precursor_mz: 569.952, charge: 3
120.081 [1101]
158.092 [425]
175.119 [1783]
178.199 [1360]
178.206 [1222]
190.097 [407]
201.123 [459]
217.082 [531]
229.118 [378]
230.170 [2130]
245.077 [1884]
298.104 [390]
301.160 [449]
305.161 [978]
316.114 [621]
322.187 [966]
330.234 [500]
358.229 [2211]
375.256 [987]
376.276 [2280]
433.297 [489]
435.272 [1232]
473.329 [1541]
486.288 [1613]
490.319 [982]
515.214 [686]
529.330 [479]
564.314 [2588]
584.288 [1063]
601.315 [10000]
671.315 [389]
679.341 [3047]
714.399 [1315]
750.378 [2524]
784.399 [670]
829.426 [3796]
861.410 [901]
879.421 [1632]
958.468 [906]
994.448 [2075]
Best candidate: [TMT6plex]-QQDLDEADELFR [very strong, 99%]
Modifications: a TMT 6/10/11-plex tag on the N-terminus | Share of listed intensity explained: 80% | Backbone bonds with an ion: 11 of 11 | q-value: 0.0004 | Source protein: 7-alpha-hydroxycholest-4-en-3-one 12-alpha-hydroxylase (Cyp8b1, O88962) | Taxon: Mus musculus | Measured neutral mass: 1706.834 Da | Residues whose order the peaks leave open: none
Peak labels:
120.081 [1101] immonium F
158.092 [425] y1-NH3
175.119 [1783] y1
178.199 [1360] unknown
178.206 [1222] unknown
190.097 [407] unknown
201.123 [459] internal-DL-CO
217.082 [531] internal-DE-CO
229.118 [378] internal-DL
230.170 [2130] tag ion
245.077 [1884] internal-DE
298.104 [390] internal-DEA-H2O
301.160 [449] unknown
305.161 [978] y2-NH3
316.114 [621] internal-DEA
322.187 [966] y2
330.234 [500] a1
358.229 [2211] b1
375.256 [987] unknown
376.276 [2280] unknown
433.297 [489] unknown
435.272 [1232] y3
473.329 [1541] unknown
486.288 [1613] b2
490.319 [982] unknown
515.214 [686] unknown
529.330 [479] unknown
564.314 [2588] y4
584.288 [1063] b3-NH3
601.315 [10000] b3
671.315 [389] unknown
679.341 [3047] y5
714.399 [1315] b4
750.378 [2524] y6
784.399 [670] unknown
829.426 [3796] b5
861.410 [901] y7-H2O
879.421 [1632] y7
958.468 [906] b6
994.448 [2075] y8

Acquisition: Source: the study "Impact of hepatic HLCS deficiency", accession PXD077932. The specimen is from Mus musculus. The enzyme used for digestion was trypsin. MS/MS on Orbitrap Fusion Lumos, fragmentation by HCD.